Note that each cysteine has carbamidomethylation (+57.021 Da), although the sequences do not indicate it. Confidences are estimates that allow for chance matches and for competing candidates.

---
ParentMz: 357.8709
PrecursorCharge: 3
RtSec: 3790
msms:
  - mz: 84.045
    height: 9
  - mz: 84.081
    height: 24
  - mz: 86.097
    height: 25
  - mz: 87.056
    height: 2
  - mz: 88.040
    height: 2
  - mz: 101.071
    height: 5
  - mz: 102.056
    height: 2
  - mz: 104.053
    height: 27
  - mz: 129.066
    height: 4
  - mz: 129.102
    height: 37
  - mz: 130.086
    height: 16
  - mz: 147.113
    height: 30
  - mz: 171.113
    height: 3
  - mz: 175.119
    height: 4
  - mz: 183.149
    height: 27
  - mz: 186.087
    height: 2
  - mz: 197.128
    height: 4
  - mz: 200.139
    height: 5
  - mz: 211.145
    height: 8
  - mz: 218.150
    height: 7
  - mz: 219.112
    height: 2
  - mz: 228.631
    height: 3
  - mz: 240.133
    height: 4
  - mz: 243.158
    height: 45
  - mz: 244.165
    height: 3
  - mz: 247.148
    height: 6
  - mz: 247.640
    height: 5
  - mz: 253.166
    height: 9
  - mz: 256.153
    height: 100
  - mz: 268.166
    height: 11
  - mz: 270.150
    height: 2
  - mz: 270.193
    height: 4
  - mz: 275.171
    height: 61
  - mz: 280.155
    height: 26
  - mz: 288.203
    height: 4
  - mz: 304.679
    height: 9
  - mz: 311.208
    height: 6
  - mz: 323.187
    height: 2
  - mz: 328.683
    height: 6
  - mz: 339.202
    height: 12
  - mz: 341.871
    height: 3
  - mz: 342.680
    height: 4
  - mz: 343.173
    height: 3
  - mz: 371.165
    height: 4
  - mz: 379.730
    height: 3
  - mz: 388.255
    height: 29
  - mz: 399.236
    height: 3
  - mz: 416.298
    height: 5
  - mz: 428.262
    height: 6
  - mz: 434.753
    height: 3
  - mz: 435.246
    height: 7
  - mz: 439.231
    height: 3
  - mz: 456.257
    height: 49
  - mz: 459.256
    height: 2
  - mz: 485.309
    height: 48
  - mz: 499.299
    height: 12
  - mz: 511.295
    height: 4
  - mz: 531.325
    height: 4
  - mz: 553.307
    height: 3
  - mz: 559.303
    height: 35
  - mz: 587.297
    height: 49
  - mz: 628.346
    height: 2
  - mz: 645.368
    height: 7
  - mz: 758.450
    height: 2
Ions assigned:
y1	147.113
y2	218.150
y3	275.171
y4	388.255
y5	485.309
y5²⁺	243.158
b2	270.193
b3	399.236
b4	456.257
b4²⁺	228.631
b5	587.297
b6²⁺	342.680
y1-H2O	129.102
y1-NH3	130.086
y2-H2O	200.139
b2-NH3	253.166
b4-NH3	439.231
a4	428.262
a5	559.303
GA-CO internal	101.071
GA internal	129.066
IG internal	171.113
PI-CO internal	183.149
PI internal	211.145
PIG internal	268.166
PIGA internal	339.202
REG internal	343.173
imm E-H2O	84.045
imm K-NH3	84.081
imm L/I	86.097
imm E	102.056
imm M	104.053
Assignment: LREGMPIGAK
Chance of being right: 99%
Elemental formula: C46H82N14O13S
Calculated monoisotopic mass: 1070.5906 Da
Precursor error: +0.2 ppm
Intensity explained: 70%
Bonds covered: 8 of 9
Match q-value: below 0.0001
From protein: Large ribosomal subunit protein uL5 (rplE, Q99S33)
Residues: 79-88
Protein's organism: Staphylococcus aureus
Order not fixed by the main ion series: L1-R2

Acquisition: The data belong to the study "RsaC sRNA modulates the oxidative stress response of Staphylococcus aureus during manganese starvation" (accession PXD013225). Sample source (organism): Staphylococcus aureus. Cytoplasmic protein extracts from cells grown 6 h, trypsin digestion, label-free spectral count nanoLC-MS/MS (TripleTOF 5600 or Q Exactive), in triplicate. Experimental condition: material: cytoplasmic proteins; method: label-free nanoLC-MS/MS. The proteins were cleaved with trypsin.